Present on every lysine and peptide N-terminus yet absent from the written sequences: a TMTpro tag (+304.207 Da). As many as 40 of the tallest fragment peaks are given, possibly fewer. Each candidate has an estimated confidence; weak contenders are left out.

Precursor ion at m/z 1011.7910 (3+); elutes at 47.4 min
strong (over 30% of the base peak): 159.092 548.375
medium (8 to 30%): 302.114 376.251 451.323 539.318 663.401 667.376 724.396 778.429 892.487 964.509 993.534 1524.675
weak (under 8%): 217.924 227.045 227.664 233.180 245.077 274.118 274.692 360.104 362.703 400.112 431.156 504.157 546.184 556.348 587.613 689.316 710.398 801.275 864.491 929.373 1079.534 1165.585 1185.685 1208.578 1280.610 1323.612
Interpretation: AYQGPATGDDDEWDEDWDDPK
Posterior probability: 0.99
Calculated monoisotopic mass: 3032.3445 Da
Bond coverage: 17 of 20
Observed mass: 3032.351 Da
Residues whose order the peaks leave open: P5-A6, G8-D9, D11-E12
Marked peaks: y2 548.38, W immonium 159.09, b3 667.38, b4 724.40, b6 892.49, y4 778.43, b7 993.53, y3 663.40, y1 451.32, b2 539.32, b1 376.25, b12 1524.68, y5 964.51, int(WD) 302.11, int(DE) 245.08, y6 1079.53, y2^2 274.69, b9 1165.59, int(DDEW) 546.18, y8 1323.61, int(DDE) 360.10, int(WD-28) 274.12, int(DEW) 431.16, b10 1280.61, a6 864.49, y7 1208.58

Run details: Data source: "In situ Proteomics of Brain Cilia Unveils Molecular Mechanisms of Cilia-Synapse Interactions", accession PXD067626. Origin (species): Mus musculus. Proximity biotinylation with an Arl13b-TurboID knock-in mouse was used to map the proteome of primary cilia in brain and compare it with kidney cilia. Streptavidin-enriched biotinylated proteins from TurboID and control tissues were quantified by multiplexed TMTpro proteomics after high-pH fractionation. The sample: extract: streptavidin-enriched biotinylated proteins; fraction: fraction 2. The digesting enzyme was trypsin. The fragmentation method was HCD.